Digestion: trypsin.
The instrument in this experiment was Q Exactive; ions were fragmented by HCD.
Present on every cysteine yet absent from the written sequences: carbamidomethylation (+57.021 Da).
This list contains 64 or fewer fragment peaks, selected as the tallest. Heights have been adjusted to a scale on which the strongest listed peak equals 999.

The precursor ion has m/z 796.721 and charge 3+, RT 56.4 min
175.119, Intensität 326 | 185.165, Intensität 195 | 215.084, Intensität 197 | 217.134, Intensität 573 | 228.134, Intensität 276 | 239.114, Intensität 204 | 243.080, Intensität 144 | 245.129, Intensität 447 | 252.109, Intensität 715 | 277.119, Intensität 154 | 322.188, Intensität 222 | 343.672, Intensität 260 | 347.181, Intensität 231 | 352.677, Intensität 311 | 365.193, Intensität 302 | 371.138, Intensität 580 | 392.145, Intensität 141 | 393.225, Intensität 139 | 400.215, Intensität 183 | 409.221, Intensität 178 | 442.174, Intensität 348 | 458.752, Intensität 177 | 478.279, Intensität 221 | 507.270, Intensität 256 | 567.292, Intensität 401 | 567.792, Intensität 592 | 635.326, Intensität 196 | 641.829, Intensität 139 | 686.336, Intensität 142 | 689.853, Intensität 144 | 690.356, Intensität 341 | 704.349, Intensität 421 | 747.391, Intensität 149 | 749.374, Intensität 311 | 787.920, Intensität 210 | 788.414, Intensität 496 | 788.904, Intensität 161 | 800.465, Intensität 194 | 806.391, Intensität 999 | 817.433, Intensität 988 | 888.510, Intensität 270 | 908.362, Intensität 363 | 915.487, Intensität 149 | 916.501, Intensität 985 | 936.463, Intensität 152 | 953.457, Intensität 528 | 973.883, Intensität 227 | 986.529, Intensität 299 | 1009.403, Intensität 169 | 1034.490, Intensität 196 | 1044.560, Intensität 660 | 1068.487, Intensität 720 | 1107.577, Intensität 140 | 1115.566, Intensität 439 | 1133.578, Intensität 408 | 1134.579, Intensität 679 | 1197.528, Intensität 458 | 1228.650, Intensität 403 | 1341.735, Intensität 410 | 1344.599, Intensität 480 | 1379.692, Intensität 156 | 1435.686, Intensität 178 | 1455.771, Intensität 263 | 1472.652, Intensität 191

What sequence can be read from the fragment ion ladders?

The uncharged mass of the precursor at m/z 796.721 (3+) is 2387.141 Da.

Here is the y series, read from the C-terminus and starting from water plus a proton (19.018):
y1 175.119: +156.101 = R
y2 322.188: +147.069 = F
y3 393.225: +71.037 = A
y4 507.270: +114.045 = N
y5 635.326: +128.056 = Q
y6 749.374: +114.048 = N
y7 806.391: +57.017 = G
y8 953.457: +147.066 = F
y9 1068.487: +115.030 = D
y10 1197.528: +129.041 = E
y11 1344.599: +147.071 = F
y12 1472.652: +128.053 = Q
Interval from the last y ion to the full peptide (MH+): 915.50 = unidentified residues

We read the b series from the N-terminus, starting from a proton (1.007):
b ion 704.349: +703.342 = unidentified residues
b ion 817.433: +113.084 = L/I
b ion 916.501: +99.068 = V
b ion 1044.560: +128.059 = Q
b ion 1435.686: +391.126 = unidentified residues

From these steps alone: [gap 703.342]LVQFEDFGNQNAFR. Read L as L or I.

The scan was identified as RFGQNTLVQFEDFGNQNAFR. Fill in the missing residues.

The gap of 703.342 is RFGQNT, calculated 703.340.
Total: 2387.141 Da calculated, 2387.141 Da from the precursor.

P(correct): 0.99
Fragment matches: 175.119 is y(1) | 322.188 is y(2) | 393.225 is y(3) | 507.270 is y(4) | 635.326 is y(5) | 749.374 is y(6) | 806.391 is y(7) | 953.457 is y(8) | 1068.487 is y(9) | 1197.528 is y(10) | 1344.599 is y(11) | 1472.652 is y(12) | 704.349 is b(6) | 352.677 is b(6) 2+ | 817.433 is b(7) | 409.221 is b(7) 2+ | 916.501 is b(8) | 458.752 is b(8) 2+ | 1044.560 is b(9) | 1435.686 is b(12) | 1034.490 is y(18)-NH3 2+ | 686.336 is b(6)-H2O | 343.672 is b(6)-H2O 2+ | 400.215 is b(7)-H2O 2+ | 888.510 is a(8) | 228.134 is int VQ | 277.119 is int FE | 392.145 is int FED